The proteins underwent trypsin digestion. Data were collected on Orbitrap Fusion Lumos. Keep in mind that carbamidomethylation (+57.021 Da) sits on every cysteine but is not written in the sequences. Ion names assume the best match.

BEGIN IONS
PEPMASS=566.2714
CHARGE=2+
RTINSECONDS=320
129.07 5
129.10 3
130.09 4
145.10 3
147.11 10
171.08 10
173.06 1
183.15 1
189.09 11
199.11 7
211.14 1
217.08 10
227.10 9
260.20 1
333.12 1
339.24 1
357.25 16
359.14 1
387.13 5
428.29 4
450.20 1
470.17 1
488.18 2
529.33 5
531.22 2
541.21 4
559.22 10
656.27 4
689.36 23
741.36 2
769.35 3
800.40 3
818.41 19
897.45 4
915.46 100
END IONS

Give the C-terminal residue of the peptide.
The residue is lysine (K).

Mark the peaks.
[(147.11, "y(1)+ +K"), (260.20, "y(2)+ +I"), (357.25, "y(3)+ +P"), (428.29, "y(4)+ +A"), (529.33, "y(5)+ +T"), (689.36, "y(6)+ +C"), (818.41, "y(7)+ +E"), (915.46, "y(8)+ +P"), (217.08, "b(2)+ +TD"), (129.10, "y(1)-H2O+"), (130.09, "y(1)-NH3+"), (339.24, "y(3)-H2O+"), (800.40, "y(7)-H2O+"), (897.45, "y(8)-H2O+"), (189.09, "a(2)+"), (183.15, "int PI-CO"), (199.11, "int PE-CO"), (211.14, "int PI"), (227.10, "int PE"), (333.12, "int CTA"), (387.13, "int PEC"), (488.18, "int PECT"), (559.22, "int PECTA"), (656.27, "int PECTAP")]

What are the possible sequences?
TDPECTAPIK (99%)

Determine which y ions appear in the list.
y1, y2, y3, y4, y5, y6, y7 and y8.

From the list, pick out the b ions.
b2.

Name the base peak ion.
The peak at m/z 915.46 belongs to y(8)+, i.e. the last 8 residues (PECTAPIK), charge 1+.